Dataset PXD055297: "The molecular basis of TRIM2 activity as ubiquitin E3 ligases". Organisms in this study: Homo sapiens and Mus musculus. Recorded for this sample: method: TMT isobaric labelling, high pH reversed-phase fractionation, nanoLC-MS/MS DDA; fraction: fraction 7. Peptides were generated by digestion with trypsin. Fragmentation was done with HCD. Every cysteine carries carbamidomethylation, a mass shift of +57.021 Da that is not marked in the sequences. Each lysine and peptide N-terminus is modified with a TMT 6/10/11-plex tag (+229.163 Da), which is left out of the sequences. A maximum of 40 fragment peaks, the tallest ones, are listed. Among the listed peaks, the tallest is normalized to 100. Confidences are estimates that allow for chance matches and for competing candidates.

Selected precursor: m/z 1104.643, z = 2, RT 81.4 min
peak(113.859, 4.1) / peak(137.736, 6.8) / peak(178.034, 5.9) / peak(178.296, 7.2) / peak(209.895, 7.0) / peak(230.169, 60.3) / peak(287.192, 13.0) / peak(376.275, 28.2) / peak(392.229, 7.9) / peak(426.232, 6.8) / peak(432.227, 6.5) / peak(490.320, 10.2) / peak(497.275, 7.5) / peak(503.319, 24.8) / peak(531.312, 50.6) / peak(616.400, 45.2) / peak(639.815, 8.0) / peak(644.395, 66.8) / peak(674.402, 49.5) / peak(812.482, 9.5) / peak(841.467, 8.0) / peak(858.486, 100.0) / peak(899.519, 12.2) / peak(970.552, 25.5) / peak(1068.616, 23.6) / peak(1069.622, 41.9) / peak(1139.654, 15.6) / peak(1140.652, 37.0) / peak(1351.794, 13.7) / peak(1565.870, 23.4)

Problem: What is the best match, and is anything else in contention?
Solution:
#1 GPFLPASAVAPIPSPSNK, 99%

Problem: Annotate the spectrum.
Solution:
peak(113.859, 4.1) [?] / peak(137.736, 6.8) [?] / peak(178.034, 5.9) [?] / peak(178.296, 7.2) [?] / peak(209.895, 7.0) [?] / peak(230.169, 60.3) [whole tag] / peak(287.192, 13.0) [b1] / peak(376.275, 28.2) [y1] / peak(392.229, 7.9) [?] / peak(426.232, 6.8) [int(PASAV)] / peak(432.227, 6.5) [?] / peak(490.320, 10.2) [y2] / peak(497.275, 7.5) [?] / peak(503.319, 24.8) [a3] / peak(531.312, 50.6) [b3] / peak(616.400, 45.2) [a4] / peak(639.815, 8.0) [?] / peak(644.395, 66.8) [b4] / peak(674.402, 49.5) [y4] / peak(812.482, 9.5) [b6] / peak(841.467, 8.0) [y6-NH3] / peak(858.486, 100.0) [y6] / peak(899.519, 12.2) [b7] / peak(970.552, 25.5) [b8] / peak(1068.616, 23.6) [y8] / peak(1069.622, 41.9) [b9] / peak(1139.654, 15.6) [y9] / peak(1140.652, 37.0) [b10] / peak(1351.794, 13.7) [?] / peak(1565.870, 23.4) [?]

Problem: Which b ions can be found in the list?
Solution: b1, b3, b4, b6, b7, b8, b9 and b10.

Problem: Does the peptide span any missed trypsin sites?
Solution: Missed sites: 0.

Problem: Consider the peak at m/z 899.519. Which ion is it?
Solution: m/z 899.519 is b7: the first 7 residues (GPFLPAS), charge 1+.